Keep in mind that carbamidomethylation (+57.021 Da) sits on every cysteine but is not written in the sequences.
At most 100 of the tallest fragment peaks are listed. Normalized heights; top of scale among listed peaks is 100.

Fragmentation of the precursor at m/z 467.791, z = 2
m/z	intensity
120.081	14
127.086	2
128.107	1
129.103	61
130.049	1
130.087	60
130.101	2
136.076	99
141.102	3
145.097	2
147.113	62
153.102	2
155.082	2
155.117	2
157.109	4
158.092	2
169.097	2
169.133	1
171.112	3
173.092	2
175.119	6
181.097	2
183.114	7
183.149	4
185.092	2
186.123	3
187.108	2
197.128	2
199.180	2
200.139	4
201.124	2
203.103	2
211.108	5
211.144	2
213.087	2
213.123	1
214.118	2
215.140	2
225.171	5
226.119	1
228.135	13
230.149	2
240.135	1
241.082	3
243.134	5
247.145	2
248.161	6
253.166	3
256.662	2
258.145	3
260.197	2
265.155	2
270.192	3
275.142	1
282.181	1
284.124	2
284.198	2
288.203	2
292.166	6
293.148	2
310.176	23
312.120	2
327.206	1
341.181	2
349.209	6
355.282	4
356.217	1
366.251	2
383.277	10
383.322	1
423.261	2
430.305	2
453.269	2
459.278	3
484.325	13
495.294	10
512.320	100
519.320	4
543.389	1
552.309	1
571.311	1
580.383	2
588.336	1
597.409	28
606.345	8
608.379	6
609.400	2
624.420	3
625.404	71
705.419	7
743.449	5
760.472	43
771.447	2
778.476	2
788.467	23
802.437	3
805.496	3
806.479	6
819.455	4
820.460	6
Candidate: RLIELYK
Confidence: very strong, 99%
PTMs: none
Chemical formula: C44H75N11O11
Monoisotopic mass: 933.5648 Da
Cleavages seen: 6 of 6
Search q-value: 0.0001
Source protein: Transaldolase (TALDO1, P37837)
Position in protein: 124-130
Neutral mass: 933.567 Da
Residues whose order the peaks leave open: none
Interpreted peaks:
mz,ion
147.113,y1
310.176,y2
423.261,y3
552.309,y4
778.476,y6
270.192,b2
383.277,b3
512.320,b4
256.662,b4^2
625.404,b5
788.467,b6
129.103,y1-H2O
130.087,y1-NH3
292.166,y2-H2O
293.148,y2-NH3
253.166,b2-NH3
366.251,b3-NH3
495.294,b4-NH3
608.379,b5-NH3
771.447,b6-NH3
355.282,a3
484.325,a4
597.409,a5
760.472,a6
459.278,precursor-NH3^2
215.140,int. IE-CO
243.134,int. IE
356.217,int. LIE
136.076,imm. Y
Likely co-fragmented peptide: INVSGLTTK/2 at m/z 466.78, with b2 228.135, y2 248.161, b3 327.206, y3 349.209, y6 606.345, y7 705.419, y8 819.455

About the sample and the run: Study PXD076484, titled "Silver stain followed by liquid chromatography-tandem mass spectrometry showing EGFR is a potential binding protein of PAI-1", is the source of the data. Source organism: Homo sapiens. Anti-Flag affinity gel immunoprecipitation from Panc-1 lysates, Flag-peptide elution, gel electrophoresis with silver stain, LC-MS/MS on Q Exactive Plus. Sample details: strain: Panc-1; material: pancreatic ductal adenocarcinoma cells; treatment: pull-down with bait Flag-PAI-1; extract: anti-Flag immunoprecipitate. The proteins underwent trypsin digestion. Spectra were recorded on Q Exactive Plus using HCD fragmentation.